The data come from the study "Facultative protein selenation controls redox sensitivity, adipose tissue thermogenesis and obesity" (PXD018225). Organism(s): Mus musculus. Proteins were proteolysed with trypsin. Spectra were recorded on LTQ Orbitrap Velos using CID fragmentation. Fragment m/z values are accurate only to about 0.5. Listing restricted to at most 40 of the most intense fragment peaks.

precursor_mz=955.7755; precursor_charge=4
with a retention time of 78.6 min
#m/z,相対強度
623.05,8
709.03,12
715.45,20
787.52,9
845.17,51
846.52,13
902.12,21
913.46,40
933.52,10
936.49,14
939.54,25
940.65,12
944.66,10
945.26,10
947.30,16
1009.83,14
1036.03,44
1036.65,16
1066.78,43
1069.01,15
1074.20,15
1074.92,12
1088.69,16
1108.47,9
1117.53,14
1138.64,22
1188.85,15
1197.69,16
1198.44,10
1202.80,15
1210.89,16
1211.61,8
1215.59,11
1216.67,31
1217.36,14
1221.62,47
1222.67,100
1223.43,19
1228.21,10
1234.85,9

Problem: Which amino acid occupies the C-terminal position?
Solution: Lysine [K].

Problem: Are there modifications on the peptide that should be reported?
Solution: Yes, this peptide has a TMT 6/10/11-plex tag on the N-terminus, a TMT 6/10/11-plex tag on K7, a TMT 6/10/11-plex tag on K24 and a TMT 6/10/11-plex tag on K25.

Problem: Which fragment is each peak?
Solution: [(846.52, "y3"), (1088.69, "y5"), (709.03, "y8++"), (1066.78, "y14++"), (1188.85, "y16++"), (1036.03, "y21+++"), (1117.53, "y23+++"), (715.45, "b4"), (623.05, "b7++"), (787.52, "b10++"), (845.17, "b11++"), (945.26, "b13++"), (1074.20, "b15++"), (1138.64, "b16++"), (1202.80, "b17++"), (1009.83, "b14++ or y13++")]

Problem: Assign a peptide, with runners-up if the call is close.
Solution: [TMT6plex]-LQEDATK[TMT6plex]AEEDLSEEEQSQLNQLK[TMT6plex]K[TMT6plex]
How sure: 0.99